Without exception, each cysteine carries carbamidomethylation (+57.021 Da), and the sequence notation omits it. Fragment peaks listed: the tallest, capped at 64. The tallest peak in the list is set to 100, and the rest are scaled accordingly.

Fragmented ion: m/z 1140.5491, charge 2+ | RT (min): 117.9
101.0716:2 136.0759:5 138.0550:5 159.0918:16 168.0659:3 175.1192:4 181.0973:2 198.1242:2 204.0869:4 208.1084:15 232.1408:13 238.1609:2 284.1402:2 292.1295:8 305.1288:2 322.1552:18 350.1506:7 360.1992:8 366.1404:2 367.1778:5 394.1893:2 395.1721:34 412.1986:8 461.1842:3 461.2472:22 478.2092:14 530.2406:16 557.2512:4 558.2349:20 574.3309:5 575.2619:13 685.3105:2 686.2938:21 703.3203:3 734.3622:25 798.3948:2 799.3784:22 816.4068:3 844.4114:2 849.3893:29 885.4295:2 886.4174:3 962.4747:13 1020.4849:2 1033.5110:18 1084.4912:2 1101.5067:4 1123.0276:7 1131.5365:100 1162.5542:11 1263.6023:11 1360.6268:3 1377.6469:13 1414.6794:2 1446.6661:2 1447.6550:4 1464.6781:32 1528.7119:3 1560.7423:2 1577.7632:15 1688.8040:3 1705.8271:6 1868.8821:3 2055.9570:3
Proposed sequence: QPWYQLSNTEAIDCITQGR
Match confidence: 0.99
PTMs: only the fixed ones; Calculated mass: 2279.0641 Da; Share of listed intensity explained: 91%; Cleavages seen: 16 of 18; Protein's organism: Homo sapiens; Neutral mass: 2279.084 Da; Residues the ladder does not order: Q1-W3
Marked peaks: 101.0716 a1, 136.0759 Imm-Y, 159.0918 Imm-W, 175.1192 y1, 198.1242 a2, 208.1084 b2-H2O, 232.1408 y2, 284.1402 int(PW), 292.1295 int(YQ), 322.1552 int(WY-CO), 350.1506 int(WY), 360.1992 y3, 394.1893 b3-H2O, 395.1721 b3-NH3, 412.1986 b3, 461.2472 y4, 478.2092 int(WYQ), 557.2512 b4-H2O, 558.2349 b4-NH3, 574.3309 y5, 575.2619 b4, 685.3105 b5-H2O, 686.2938 b5-NH3, 703.3203 b5, 734.3622 y6, 798.3948 b6-H2O, 799.3784 b6-NH3, 816.4068 b6, 844.4114 y15-H2O++, 849.3893 y7, 885.4295 b7-H2O, 886.4174 b7-NH3, 962.4747 y8, 1033.5110 y9, 1101.5067 b9-NH3, 1131.5365 precursor-H2O++, 1162.5542 y10, 1263.6023 y11, 1360.6268 y12-NH3, 1377.6469 y12, 1446.6661 y13-H2O, 1447.6550 y13-NH3, 1464.6781 y13, 1528.7119 b13-H2O, 1560.7423 y14-NH3, 1577.7632 y14, 1688.8040 y15-NH3, 1705.8271 y15, 1868.8821 y16

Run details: Organism of origin: Homo sapiens. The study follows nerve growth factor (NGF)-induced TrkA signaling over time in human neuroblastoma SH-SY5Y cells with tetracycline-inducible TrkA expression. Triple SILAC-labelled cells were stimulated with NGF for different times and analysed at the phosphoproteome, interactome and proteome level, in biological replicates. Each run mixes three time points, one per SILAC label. enzyme=trypsin. Ions fragmented via HCD.